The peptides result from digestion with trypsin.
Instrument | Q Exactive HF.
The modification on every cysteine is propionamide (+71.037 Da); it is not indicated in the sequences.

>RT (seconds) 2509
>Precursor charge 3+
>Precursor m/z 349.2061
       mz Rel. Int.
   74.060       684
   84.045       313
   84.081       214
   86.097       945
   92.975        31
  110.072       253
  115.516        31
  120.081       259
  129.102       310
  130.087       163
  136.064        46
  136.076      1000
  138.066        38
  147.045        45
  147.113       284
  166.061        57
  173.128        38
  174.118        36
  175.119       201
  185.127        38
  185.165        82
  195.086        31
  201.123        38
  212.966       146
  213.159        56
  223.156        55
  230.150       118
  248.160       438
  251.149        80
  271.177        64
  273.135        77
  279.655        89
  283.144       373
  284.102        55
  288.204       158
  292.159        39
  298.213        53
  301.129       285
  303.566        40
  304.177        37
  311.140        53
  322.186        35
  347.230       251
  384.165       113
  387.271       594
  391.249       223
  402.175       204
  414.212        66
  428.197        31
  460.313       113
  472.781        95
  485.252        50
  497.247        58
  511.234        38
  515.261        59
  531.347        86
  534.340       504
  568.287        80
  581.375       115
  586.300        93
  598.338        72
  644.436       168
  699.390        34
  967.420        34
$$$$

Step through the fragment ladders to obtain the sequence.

The precursor at m/z 349.2061 with charge 3+ has a neutral mass of 1044.596 Da.

The y series is read from the C-terminus and starts from water plus a proton (19.018):
y1 147.113: +128.095 = K
y2 248.160: +101.047 = T
y3 347.230: +99.070 = V
y4 460.313: +113.083 = L/I
y5 531.347: +71.034 = A
y6 644.436: +113.089 = L/I
Interval from the last y ion to the full peptide (MH+): 401.17 = a gap, left open

From a start of one proton (1.007), the b ions read from the N-terminal end:
b(n) 402.175: +401.168 = a gap, left open
b(n) 515.261: +113.086 = L/I
b(n) 586.300: +71.039 = A
b(n) 699.390: +113.090 = L/I
Mass difference, last b ion to MH+ minus H2O: 328.20 = a gap, left open

So far the sequence reads [401.168 Da]LALVTK, with masses in place of the unread parts. L stands for leucine or isoleucine, which have the same mass.

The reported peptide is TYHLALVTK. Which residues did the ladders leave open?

The gap of 401.168 is TYH, calculated 401.170.
Total: 1044.597 Da calculated, 1044.596 Da from the precursor.

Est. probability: 0.99
Identified fragments: 74.060 y(1)++, 84.081 immonium K-NH3, 86.097 immonium L/I, 110.072 immonium H, 129.102 y(1)-H2O, 130.087 y(1)-NH3, 136.076 immonium Y, 147.113 y(1), 173.128 VT-CO internal, 174.118 y(3)++, 185.127 LA internal, 185.165 LV-CO internal, 201.123 VT internal, 213.159 LV internal, 223.156 HL-CO internal, 230.150 y(2)-H2O, 248.160 y(2), 251.149 HL internal, 273.135 YH-CO internal, 298.213 LAL internal, 301.129 YH internal, 322.186 HLA internal, 347.230 y(3), 384.165 b(3)-H2O, 391.249 y(7)++, 402.175 b(3), 414.212 YHL internal, 460.313 y(4), 472.781 y(8)++, 485.252 YHLA internal, 497.247 b(4)-H2O, 515.261 b(4), 531.347 y(5), 568.287 b(5)-H2O, 586.300 b(5), 644.436 y(6), 699.390 b(6)